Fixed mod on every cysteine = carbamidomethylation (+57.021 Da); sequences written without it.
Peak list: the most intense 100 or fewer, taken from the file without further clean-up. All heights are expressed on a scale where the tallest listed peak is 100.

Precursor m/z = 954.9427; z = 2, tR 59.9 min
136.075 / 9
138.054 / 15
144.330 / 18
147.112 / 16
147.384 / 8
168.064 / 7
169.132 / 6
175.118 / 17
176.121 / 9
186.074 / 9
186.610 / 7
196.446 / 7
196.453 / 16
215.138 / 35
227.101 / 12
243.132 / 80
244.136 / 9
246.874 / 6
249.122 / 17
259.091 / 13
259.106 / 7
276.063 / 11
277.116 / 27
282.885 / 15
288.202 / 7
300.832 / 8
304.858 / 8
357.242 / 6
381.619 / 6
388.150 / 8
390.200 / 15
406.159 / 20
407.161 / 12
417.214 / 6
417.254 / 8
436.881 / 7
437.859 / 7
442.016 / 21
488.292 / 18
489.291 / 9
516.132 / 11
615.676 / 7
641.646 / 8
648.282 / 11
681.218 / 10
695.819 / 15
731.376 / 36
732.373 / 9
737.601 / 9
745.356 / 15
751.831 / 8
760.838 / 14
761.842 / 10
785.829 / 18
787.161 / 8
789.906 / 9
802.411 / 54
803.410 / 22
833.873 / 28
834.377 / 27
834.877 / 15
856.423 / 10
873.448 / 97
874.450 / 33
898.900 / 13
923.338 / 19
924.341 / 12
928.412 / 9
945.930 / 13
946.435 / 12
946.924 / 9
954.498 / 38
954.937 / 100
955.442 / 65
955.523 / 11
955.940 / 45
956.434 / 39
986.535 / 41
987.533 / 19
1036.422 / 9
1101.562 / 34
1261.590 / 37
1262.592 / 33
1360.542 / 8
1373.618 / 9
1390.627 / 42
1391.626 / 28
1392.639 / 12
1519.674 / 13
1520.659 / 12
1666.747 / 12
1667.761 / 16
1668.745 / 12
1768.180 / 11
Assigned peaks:
y1	147.11
y3	417.25
y4	488.29
y6	731.38
y7	802.41
y8	873.45
y9	986.54
y10	1101.56
y11	1261.59
y12	1390.63
y12++	695.82
y13	1519.67
y14	1666.75
y14++	833.87
b2	243.13
b3	390.20
b5	648.28
b7	923.34
b8	1036.42
y8-NH3	856.42
y13-NH3++	751.83
a2	215.14
prec-H2O++	945.93
prec++	954.94
EF-CO internal	249.12
EE internal	259.09
EF-H2O internal	259.11
CD internal	276.06
EF internal	277.12
EFE-H2O internal	388.15
EFE internal	406.16
b2 isotope	244.14
EFE internal isotope	407.16
y4 isotope	489.29
y6 isotope	732.37
y7 isotope	803.41
y14++ isotope	834.38
y14++ 2nd isotope	834.88
y8 isotope	874.45
b7 isotope	924.34
prec-H2O++ isotope	946.44
prec++ isotope	955.44
prec++ 2nd isotope	955.94
prec++ 3rd isotope	956.43
y9 isotope	987.53
y11 isotope	1262.59
y12 isotope	1391.63
y12 2nd isotope	1392.64
y14 isotope	1667.76
Sequences that fit:
1. IEFEECDIAANEANRK (prob. 0.99)
Modified residues: only the fixed ones; Theoretical neutral mass: 1907.8683 Da; Mass error: +1.3 ppm; Intensity explained: 72%; Protein's organism: Sparus aurata

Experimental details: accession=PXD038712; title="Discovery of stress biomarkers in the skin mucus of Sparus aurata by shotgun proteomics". Sample: Sparus aurata. Sample conditions: material: skin mucus; treatment: hypoxia. Proteins were cut into peptides with trypsin. Data were collected on Q Exactive.